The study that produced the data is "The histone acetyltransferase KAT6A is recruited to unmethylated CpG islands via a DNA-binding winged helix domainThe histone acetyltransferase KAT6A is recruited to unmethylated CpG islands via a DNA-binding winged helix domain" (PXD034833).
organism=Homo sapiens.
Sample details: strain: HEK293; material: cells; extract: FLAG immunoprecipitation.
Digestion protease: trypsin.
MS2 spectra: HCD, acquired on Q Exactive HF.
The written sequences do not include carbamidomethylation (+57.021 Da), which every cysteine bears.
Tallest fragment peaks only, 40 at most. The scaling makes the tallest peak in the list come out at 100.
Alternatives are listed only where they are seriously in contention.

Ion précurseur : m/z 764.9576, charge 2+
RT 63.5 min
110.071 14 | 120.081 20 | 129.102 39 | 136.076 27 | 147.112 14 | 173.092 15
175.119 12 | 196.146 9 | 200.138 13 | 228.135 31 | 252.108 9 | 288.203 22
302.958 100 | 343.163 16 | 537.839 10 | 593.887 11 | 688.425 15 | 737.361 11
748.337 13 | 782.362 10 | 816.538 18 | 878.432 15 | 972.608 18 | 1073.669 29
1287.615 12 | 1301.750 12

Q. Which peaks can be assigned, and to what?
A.
175.119: y1
688.425: y6
816.538: y7
972.608: y9
1073.669: y10
593.887: y11(2+)
228.135: b2
343.163: b3
200.138: a2

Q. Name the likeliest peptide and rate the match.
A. NLDITGVKTVLISR (confident, 99%)

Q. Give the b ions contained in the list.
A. b2 and b3.